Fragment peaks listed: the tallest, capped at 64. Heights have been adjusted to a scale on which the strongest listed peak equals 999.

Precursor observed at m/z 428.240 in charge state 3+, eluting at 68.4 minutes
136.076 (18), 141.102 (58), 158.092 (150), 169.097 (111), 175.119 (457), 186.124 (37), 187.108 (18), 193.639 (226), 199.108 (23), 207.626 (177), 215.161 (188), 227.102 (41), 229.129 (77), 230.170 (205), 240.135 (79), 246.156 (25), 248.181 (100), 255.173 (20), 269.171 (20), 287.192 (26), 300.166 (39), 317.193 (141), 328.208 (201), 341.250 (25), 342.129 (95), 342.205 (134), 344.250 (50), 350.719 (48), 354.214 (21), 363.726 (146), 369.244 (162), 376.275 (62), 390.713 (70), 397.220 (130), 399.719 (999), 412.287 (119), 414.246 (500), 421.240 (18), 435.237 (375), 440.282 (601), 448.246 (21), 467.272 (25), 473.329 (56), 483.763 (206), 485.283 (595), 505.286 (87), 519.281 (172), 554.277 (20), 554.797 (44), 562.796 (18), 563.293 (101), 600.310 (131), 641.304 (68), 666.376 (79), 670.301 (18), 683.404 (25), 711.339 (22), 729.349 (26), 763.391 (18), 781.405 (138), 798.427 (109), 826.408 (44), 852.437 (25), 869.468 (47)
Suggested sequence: (tmt)-RAPEDAPAAR, probability 99%
Chemical formula: C51[13C]4H92N17[15N]O17 | Calculated mass: 1281.6992 Da | Cleavages seen: 9 of 9 | Protein: Zinc finger protein ZFPM1 (ZFPM1, Q8IX07) | Precursor neutral mass: 1281.698 Da
Annotation:
b5(2+)	399.719
b2-NH3	440.282
y5	485.283
y4	414.246
y1	175.119
b6(2+)	435.237
b1(2+)	193.639
b7(2+)	483.763
whole tag	230.170
y4(2+)	207.626
b8(2+)	519.281
y1-NH3	158.092
y3	317.193
b5-NH3	781.405
b4(2+)	342.205
y6	600.310
y4-NH3	397.220
int(AP)	169.097
b5	798.427
int(PED)	342.129
int(APA)	240.135
b4-NH3	666.376
y2-NH3	229.129
b5-H2O(2+)	390.713
int(AP-CO)	141.102
b6	869.468
b9(2+)	554.797
y8	826.408
int(PE)	227.102
y3-NH3	300.166
y7	729.349
y2	246.156
b4	683.404
b6-NH3	852.437
int(PE-CO)	199.108
y7-H2O	711.339
b3-NH3(2+)	269.171

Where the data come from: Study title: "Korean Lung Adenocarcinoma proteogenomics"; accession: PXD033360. Source species: Homo sapiens. Sample conditions: material: lung tissue; clinical group: never-smoker lung adenocarcinoma without EGFR or ALK alteration; extract: tryptic peptides, high-pH reversed-phase fraction, global proteome; fraction: 10. Protease for the digest: trypsin. How were the spectra acquired? On Q Exactive, using HCD.